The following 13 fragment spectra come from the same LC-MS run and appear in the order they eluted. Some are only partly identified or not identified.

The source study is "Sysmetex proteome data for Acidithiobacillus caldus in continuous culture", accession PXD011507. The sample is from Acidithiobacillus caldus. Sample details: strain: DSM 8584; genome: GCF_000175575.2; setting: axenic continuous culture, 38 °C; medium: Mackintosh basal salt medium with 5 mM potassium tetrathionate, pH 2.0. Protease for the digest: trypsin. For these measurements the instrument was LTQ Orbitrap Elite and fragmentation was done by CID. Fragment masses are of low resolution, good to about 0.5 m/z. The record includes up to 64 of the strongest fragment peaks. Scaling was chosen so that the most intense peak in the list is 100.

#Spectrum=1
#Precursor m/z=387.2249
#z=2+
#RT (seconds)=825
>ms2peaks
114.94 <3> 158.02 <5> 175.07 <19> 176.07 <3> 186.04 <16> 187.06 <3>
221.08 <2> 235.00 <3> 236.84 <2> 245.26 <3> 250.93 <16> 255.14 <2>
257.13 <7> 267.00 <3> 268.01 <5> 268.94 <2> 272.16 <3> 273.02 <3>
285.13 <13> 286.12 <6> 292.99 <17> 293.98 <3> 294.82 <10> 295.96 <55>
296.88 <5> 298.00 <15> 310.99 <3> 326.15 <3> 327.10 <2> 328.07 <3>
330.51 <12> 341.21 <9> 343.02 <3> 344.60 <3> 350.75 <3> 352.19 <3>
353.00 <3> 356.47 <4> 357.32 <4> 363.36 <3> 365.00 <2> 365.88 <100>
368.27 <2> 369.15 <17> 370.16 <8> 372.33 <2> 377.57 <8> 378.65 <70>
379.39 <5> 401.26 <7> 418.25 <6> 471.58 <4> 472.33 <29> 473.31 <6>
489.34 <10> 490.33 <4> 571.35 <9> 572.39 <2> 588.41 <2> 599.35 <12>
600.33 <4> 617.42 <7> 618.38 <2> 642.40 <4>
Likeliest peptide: (carb)-AAVASRR
Posterior probability: 0.85
Mass error: +6.3 ppm
Species: Acidithiobacillus caldus
Measured neutral mass: 772.435 Da
Fragment annotation: 114.94 = b1 | 175.07 = y1 | 186.04 = b2 | 257.13 = a3 | 285.13 = b3 | 294.82 = y5++ | 330.51 = y6++ | 401.26 = y3-NH3 | 418.25 = y3 | 472.33 = y4-NH3 | 473.31 = y4-NH3 iso1 | 489.34 = y4 | 490.33 = y4 iso1 | 571.35 = y5-NH3 or a6 | 588.41 = y5 | 599.35 = b6 | 600.33 = b6 iso1 | 642.40 = y6-NH3

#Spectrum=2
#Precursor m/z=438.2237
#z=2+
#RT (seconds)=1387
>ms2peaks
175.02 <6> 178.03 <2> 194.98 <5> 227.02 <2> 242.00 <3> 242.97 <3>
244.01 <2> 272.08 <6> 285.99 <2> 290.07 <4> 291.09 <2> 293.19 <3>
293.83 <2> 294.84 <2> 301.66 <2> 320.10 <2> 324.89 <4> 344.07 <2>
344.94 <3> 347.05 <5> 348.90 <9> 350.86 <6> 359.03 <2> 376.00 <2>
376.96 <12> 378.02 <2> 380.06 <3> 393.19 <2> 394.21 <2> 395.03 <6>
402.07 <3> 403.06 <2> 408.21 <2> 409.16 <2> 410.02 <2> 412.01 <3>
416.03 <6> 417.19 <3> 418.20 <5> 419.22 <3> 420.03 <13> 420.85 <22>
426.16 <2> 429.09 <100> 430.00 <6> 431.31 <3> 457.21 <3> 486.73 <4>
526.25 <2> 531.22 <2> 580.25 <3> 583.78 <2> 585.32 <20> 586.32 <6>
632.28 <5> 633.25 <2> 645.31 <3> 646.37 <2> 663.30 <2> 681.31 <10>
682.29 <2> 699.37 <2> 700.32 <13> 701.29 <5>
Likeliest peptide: (carb)-ISWVGDR
Posterior probability: 0.90
Mass error: +3.6 ppm
Measured neutral mass: 874.433 Da
Fragment annotation: 175.02 = y1 | 272.08 = y2-H2O | 290.07 = y2 | 347.05 = y3 | 402.07 = a3 | 429.09 = parent-H2O++ | 632.28 = y5 | 633.25 = y5 iso1

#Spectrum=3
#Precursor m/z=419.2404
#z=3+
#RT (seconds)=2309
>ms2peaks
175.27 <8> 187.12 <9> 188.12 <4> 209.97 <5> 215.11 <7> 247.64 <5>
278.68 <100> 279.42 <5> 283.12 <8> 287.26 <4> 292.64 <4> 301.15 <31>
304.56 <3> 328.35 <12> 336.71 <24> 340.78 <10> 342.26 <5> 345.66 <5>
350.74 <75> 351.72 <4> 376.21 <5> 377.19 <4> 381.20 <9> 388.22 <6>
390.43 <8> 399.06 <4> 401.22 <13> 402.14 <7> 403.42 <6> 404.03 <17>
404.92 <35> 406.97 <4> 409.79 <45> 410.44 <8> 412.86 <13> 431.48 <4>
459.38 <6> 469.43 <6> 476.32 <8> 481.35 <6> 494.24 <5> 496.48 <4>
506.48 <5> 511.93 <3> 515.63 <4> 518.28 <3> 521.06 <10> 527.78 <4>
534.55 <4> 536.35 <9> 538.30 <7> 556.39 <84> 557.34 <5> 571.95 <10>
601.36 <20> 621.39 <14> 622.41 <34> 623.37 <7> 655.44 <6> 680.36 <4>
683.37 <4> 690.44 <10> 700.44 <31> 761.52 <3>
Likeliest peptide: (carb)-HIHVAVPANVR
Posterior probability: 0.80
Measured neutral mass: 1254.699 Da
Fragment annotation: 175.27 = y1 | 278.68 = y5++ | 301.15 = b5++ | 328.35 = y6++ or b9+++ | 350.74 = b6++ | 388.22 = y3 | 390.43 = b7-H2O++ | 459.38 = y4 | 556.39 = y5 | 557.34 = y5 iso1 | 601.36 = b5 | 655.44 = y6 | 700.44 = b6

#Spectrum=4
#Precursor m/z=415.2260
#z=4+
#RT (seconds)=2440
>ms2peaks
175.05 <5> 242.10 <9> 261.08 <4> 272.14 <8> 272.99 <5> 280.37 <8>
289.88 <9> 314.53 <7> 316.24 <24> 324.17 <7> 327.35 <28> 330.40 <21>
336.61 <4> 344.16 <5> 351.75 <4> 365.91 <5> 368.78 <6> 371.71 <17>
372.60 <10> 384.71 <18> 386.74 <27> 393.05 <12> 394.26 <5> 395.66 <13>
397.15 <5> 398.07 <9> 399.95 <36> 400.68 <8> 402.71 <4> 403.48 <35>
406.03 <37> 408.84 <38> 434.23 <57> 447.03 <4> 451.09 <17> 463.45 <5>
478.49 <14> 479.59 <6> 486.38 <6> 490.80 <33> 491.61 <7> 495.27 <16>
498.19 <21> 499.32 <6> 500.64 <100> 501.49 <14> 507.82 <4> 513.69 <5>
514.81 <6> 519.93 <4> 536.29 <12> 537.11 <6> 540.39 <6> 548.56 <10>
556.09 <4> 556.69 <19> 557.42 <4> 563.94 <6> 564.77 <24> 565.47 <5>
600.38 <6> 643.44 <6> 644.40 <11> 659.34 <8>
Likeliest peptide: ETHLPVIVDPSHAGGK picked at isotope +1
Posterior probability: 0.99
Species: Acidithiobacillus caldus
Measured neutral mass: 1656.875 Da (M+1 peak)
Fragment annotation: 261.08 = y3 | 289.88 = b5++ or y9+++ | 327.35 = y7++ | 384.71 = y8++ | 393.05 = y12+++ | 395.66 = b7++ | 434.23 = y9++ | 490.80 = y10++ | 540.39 = y11++

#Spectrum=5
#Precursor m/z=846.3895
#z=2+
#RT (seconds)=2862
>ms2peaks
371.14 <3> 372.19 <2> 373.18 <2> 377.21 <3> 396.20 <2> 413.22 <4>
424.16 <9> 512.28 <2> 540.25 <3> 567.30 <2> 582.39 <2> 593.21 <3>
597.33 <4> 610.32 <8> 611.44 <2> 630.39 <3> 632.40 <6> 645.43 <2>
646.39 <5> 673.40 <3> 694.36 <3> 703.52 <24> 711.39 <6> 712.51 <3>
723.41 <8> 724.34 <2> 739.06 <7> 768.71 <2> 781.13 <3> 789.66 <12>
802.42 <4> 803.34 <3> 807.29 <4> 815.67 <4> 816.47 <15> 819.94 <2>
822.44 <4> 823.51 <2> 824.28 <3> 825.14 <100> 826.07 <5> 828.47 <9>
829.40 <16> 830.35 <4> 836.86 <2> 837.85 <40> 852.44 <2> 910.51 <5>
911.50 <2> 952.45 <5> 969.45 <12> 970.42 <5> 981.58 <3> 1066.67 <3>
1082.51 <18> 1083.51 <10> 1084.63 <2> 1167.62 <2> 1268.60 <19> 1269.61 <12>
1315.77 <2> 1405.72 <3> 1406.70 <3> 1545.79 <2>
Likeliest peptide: (carb)-ATAHWLEENGYTEK
Posterior probability: 0.85
Mass error: +3.4 ppm
Measured neutral mass: 1690.764 Da
Fragment annotation: 377.21 = y3 | 396.20 = a4 | 424.16 = b4 | 540.25 = y4 | 597.33 = y5 | 610.32 = b5 | 611.44 = b5 iso1 | 703.52 = y11++ | 711.39 = y6 | 712.51 = y6 iso1 | 723.41 = b6 | 724.34 = b6 iso1 | 739.06 = y12++ | 789.66 = y13++ | 822.44 = y7-H2O | 837.85 = parent-H2O++ | 852.44 = b7 | 952.45 = y8-NH3 | 969.45 = y8 | 970.42 = y8 iso1 | 981.58 = b8 | 1082.51 = y9 | 1083.51 = y9 iso1 | 1268.60 = y10 | 1269.61 = y10 iso1 | 1405.72 = y11 | 1406.70 = y11 iso1 | 1545.79 = b13

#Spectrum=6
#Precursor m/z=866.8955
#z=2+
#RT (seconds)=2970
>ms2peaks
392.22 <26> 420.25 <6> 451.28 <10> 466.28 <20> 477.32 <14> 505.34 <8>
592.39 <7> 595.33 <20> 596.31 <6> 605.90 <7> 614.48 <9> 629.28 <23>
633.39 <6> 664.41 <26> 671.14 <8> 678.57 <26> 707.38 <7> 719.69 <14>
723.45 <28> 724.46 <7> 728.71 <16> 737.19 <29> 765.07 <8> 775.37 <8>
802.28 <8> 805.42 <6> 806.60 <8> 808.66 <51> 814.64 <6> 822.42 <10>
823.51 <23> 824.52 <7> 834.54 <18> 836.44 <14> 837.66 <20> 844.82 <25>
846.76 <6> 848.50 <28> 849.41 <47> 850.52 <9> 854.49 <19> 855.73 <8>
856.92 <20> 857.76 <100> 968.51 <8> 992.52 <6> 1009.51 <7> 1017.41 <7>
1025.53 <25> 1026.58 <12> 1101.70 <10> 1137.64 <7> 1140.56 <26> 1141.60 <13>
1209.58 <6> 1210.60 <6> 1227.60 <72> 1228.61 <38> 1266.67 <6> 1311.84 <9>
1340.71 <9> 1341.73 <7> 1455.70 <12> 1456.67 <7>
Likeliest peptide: YLDISDGNMQEGSFR picked at isotope +1
Posterior probability: 0.99
Species: Acidithiobacillus caldus
Measured neutral mass: 1731.776 Da (M+1 peak)
Fragment annotation: 392.22 = b3 | 466.28 = y4 | 477.32 = a4 | 505.34 = b4 | 592.39 = b5 | 595.33 = y5 | 596.31 = y5 iso1 | 614.48 = y11++ | 671.14 = y12++ | 707.38 = b6 | 723.45 = y6 | 724.46 = y6 iso1 | 836.44 = y7-H2O | 854.49 = y7 | 857.76 = parent-H2O++ | 968.51 = y8 | 992.52 = b9-NH3 | 1009.51 = b9 | 1025.53 = y9 | 1026.58 = y9 iso1 | 1137.64 = b10 | 1140.56 = y10 | 1141.60 = y10 iso1 | 1209.58 = y11-H2O | 1210.60 = y11-NH3 | 1227.60 = y11 | 1228.61 = y11 iso1 | 1266.67 = b11 | 1340.71 = y12 | 1341.73 = y12 iso1 | 1455.70 = y13 | 1456.67 = y13 iso1

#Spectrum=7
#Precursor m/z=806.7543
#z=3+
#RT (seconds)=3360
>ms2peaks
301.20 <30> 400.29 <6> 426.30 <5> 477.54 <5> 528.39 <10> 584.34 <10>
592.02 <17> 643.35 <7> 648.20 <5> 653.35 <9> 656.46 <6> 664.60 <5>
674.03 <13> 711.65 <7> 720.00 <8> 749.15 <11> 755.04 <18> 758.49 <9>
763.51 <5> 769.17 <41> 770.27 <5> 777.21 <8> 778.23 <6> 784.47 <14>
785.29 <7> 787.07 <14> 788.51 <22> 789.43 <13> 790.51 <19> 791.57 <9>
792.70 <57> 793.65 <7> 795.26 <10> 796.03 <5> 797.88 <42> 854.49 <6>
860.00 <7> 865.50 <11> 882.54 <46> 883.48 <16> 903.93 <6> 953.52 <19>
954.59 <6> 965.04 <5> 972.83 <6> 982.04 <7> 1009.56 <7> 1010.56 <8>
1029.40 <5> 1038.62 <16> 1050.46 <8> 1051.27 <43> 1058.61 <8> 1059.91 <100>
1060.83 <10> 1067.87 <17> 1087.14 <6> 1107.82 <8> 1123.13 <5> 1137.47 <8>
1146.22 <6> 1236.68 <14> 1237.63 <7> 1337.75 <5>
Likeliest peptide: (carb)-LQDNVRIPGAETQYFDKVPGK
Posterior probability: 0.85
Mass error: +3.0 ppm
Species: Acidithiobacillus caldus
Measured neutral mass: 2417.241 Da
Fragment annotation: 301.20 = y3 | 477.54 = y8++ | 528.39 = y5 | 592.02 = y10++ | 643.35 = y6 | 656.46 = y11++ | 674.03 = y18+++ or b17+++ | 755.04 = y20+++ | 769.17 = y14++ | 790.51 = y7 | 791.57 = y7 iso1 | 854.49 = a7 | 865.50 = b7-NH3 | 882.54 = b7 | 883.48 = b7 iso1 | 953.52 = y8 | 954.59 = y8 iso1 | 1058.61 = y19-H2O++ | 1059.91 = b18++ | 1067.87 = y19++ | 1236.68 = b11 | 1237.63 = b11 iso1 | 1337.75 = b12

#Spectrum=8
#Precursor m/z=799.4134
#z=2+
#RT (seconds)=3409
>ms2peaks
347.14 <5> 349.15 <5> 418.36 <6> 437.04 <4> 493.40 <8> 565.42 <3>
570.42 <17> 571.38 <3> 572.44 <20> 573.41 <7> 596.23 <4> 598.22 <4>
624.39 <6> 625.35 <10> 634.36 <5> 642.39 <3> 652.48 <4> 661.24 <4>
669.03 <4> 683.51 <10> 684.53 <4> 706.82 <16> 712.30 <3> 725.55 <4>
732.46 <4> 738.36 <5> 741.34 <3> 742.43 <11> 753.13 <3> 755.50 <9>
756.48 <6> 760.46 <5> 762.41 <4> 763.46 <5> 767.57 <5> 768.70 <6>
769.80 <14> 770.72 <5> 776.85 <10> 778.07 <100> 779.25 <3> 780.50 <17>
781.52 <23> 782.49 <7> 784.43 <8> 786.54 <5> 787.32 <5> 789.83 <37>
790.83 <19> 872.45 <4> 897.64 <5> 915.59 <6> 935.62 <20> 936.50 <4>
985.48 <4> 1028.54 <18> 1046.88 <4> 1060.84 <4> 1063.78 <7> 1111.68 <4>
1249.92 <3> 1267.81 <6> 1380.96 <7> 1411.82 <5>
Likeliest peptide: (carb)-AAYWQHDIPAAIAK
Posterior probability: 0.85
Mass error: +4.6 ppm
Species: Acidithiobacillus caldus
Measured neutral mass: 1596.812 Da
Fragment annotation: 349.15 = b3 | 570.42 = y6 | 571.38 = y6 iso1 | 625.35 = y11++ or b11-H2O++ | 683.51 = y7 | 684.53 = y7 iso1 | 706.82 = y12++ | 742.43 = y13++ | 780.50 = y8-H2O | 781.52 = y8-NH3 | 915.59 = b7 | 935.62 = y9 | 936.50 = y9 iso1 | 1028.54 = b8 | 1063.78 = y10 | 1267.81 = b11 | 1380.96 = b12

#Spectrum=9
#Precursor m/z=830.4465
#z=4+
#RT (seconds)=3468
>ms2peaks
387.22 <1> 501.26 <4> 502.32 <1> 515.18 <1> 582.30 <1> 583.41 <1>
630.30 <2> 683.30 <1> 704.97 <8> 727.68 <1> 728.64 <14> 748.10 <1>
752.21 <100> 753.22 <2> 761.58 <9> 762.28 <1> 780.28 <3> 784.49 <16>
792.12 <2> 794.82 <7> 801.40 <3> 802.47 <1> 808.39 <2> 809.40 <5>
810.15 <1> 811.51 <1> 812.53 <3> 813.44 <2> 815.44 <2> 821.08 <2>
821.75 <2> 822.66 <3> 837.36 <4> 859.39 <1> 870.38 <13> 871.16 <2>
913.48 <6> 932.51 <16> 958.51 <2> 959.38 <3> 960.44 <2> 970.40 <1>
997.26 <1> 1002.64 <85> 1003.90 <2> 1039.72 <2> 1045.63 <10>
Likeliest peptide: QDITQLGYRENFSVVDPGDSLTLVRNLLR
Posterior probability: 0.30
Measured neutral mass: 3317.757 Da
Fragment annotation: no assignments

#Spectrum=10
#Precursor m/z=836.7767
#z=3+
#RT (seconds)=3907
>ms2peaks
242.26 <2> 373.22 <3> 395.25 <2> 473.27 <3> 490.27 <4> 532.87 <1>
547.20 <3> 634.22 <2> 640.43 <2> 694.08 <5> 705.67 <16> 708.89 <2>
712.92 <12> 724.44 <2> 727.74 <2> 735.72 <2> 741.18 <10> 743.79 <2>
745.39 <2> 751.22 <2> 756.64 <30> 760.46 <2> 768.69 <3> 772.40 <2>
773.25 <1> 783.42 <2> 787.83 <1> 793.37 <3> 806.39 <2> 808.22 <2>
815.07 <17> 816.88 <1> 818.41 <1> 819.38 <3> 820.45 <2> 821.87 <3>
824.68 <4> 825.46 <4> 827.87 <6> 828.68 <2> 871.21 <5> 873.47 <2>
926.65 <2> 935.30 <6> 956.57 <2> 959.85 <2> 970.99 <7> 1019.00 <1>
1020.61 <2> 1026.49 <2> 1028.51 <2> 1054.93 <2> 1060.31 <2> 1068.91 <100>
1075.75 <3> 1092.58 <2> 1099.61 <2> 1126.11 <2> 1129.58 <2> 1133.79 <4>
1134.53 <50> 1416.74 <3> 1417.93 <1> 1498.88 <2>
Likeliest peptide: LQMPVAQLFAPSSHQLTAN(deam)GLQR
Posterior probability: 0.85
Mass error: +5.1 ppm
Species: Acidithiobacillus caldus
Measured neutral mass: 2507.308 Da
Fragment annotation: 242.26 = b2 | 373.22 = b3 | 473.27 = y4 | 705.67 = y13++ | 712.92 = y20+++ | 741.18 = y14++ | 745.39 = b14-H2O++ | 756.64 = y21+++ | 760.46 = y7 | 871.21 = y16++ | 935.30 = y17++ | 1068.91 = y20++ | 1134.53 = y21++

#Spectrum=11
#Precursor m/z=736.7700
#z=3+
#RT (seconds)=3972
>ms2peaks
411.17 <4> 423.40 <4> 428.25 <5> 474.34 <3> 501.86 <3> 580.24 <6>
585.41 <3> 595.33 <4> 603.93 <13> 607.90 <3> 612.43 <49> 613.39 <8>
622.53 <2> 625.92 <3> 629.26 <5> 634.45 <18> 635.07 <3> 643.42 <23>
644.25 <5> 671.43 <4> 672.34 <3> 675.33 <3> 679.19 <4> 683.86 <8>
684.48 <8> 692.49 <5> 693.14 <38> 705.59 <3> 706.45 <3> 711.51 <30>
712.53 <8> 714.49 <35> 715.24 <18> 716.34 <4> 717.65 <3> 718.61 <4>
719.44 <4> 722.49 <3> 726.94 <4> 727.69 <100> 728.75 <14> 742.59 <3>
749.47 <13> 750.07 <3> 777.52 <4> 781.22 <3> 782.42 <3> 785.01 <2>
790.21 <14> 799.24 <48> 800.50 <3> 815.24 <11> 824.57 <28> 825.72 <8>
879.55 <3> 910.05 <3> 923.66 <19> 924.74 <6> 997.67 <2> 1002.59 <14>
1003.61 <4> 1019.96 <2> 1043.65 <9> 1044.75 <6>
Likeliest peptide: (carb)-KTGHLPPLDPSVVIVPAGIVR
Posterior probability: 0.25
Measured neutral mass: 2207.288 Da
Fragment annotation: 603.93 = y12++ | 612.43 = y6 | 613.39 = y6 iso1 | 634.45 = b12-H2O++ | 643.42 = b12++ | 693.14 = b13++ | 711.51 = y7 | 712.53 = y7 iso1 | 749.47 = b14++ | 790.21 = b15-H2O++ | 799.24 = b15++ | 815.24 = y16++ | 824.57 = y8 | 825.72 = y8 iso1 | 923.66 = y9 | 924.74 = y9 iso1 | 1002.59 = b9 | 1003.61 = b9 iso1

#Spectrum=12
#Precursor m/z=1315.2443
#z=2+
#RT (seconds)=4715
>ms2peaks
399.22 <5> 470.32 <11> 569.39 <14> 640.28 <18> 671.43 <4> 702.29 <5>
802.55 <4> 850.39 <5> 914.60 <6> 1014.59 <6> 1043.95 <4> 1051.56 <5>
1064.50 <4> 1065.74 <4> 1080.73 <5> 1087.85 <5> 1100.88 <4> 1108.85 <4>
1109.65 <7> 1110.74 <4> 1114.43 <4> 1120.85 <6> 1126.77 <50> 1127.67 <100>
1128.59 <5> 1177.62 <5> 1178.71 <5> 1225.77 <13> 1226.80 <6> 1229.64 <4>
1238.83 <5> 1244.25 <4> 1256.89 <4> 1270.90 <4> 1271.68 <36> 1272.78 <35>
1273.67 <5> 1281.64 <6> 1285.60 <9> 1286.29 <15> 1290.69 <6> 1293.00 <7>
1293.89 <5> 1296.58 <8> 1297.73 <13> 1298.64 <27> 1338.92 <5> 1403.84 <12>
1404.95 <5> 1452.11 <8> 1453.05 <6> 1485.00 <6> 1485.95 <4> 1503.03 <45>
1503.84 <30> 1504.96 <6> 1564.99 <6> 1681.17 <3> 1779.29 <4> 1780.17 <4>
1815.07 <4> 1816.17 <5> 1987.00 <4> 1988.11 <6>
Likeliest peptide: GIHSPVSGDVDILLVPDLVSGNILAK picked at isotope +1
Posterior probability: 0.90
Species: Acidithiobacillus caldus
Measured neutral mass: 2628.474 Da (M+1 peak)
Fragment annotation: 850.39 = b9 | 914.60 = y9 | 1064.50 = b11 | 1109.65 = y11-NH3 | 1110.74 = y11-NH3 iso1 | 1126.77 = y11 | 1177.62 = b12 | 1225.77 = y12 | 1226.80 = y12 iso1 | 1286.29 = y25++ | 1290.69 = b13 | 1338.92 = y13 | 1403.84 = b14 | 1404.95 = b14 iso1 | 1485.00 = b15-H2O | 1485.95 = b15-H2O iso1 | 1503.03 = b15 | 1503.84 = b15 iso1 | 1564.99 = y15

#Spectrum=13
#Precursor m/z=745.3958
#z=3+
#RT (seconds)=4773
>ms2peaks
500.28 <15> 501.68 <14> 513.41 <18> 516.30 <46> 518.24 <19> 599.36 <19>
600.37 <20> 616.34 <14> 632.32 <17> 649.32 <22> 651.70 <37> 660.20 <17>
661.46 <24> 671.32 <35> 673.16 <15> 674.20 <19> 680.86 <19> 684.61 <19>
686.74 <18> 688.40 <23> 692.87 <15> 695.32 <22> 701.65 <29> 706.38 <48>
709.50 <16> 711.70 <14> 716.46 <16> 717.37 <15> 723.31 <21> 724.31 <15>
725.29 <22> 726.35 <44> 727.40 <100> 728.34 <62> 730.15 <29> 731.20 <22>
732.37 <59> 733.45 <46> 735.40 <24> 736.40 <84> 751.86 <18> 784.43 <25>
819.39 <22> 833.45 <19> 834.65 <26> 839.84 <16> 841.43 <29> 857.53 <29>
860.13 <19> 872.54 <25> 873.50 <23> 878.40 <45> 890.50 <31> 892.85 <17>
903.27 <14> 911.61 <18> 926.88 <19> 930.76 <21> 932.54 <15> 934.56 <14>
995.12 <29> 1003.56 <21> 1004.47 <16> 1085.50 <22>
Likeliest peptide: unidentified
Measured neutral mass: 2233.166 Da